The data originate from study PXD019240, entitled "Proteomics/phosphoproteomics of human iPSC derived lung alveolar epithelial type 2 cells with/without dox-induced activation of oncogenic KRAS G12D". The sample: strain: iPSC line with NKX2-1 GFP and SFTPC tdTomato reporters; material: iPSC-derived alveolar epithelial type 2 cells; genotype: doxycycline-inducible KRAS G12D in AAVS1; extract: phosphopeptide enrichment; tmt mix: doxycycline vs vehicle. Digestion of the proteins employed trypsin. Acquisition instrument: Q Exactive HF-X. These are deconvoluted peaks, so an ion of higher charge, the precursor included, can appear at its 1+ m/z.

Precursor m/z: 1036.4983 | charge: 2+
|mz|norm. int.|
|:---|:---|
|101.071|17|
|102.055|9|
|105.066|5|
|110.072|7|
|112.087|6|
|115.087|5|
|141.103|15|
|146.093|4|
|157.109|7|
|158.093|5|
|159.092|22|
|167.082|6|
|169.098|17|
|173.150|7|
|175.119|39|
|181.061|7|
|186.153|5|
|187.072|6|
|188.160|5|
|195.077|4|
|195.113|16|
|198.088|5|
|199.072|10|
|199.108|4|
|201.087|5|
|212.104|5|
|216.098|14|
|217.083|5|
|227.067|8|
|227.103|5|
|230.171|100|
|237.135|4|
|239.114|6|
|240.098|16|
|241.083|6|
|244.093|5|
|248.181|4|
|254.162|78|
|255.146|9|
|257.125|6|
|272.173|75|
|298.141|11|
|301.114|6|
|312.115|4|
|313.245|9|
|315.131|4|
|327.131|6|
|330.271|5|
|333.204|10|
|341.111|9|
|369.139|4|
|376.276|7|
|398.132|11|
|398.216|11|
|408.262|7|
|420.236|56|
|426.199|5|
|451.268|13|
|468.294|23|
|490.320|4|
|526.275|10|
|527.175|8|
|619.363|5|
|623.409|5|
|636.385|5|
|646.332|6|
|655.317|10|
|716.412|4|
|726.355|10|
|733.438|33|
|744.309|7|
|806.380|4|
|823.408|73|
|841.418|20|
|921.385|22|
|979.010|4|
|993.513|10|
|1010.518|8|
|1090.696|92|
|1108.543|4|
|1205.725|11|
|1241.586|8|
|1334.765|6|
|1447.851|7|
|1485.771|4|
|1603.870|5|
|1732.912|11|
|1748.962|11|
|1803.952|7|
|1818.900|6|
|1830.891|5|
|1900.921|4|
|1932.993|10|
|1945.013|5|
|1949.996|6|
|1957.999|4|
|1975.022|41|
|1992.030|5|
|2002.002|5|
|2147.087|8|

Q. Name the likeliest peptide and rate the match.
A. [Acetyl]-S[Phospho]DNGELEDK[TMT6plex]PPAPPVR - 95%; [Acetyl]-S[Phospho]DNGELEDK[TMT6plex]PPAPVPR - 5%
The order of two neighbouring residues is in doubt.

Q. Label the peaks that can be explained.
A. cleaved tag 230.171; y_8 1090.696; y_1 175.119; y_7 733.438; y_4 468.294; y_4-NH3 451.268; b_4-H3PO4 398.132; y_9 1205.725; immonium E 102.055; b_3-H3PO4 341.111; b_9-H3PO4 1241.586; b_2-H3PO4 227.067; b_5-H3PO4 527.175; y_11 1447.851; y_1-H2O 157.109; immonium R-NH3 112.087; internal NGE 301.114; y_10 1334.765; y_6 636.385; internal K[TMT6plex]PPA 623.409; y_1-NH3 158.093; y_6-NH3 619.363; y_7-NH3 716.412

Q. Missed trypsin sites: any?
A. Count: 0.

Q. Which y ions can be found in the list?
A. y1, y4, y6, y7, y8, y9, y10 and y11.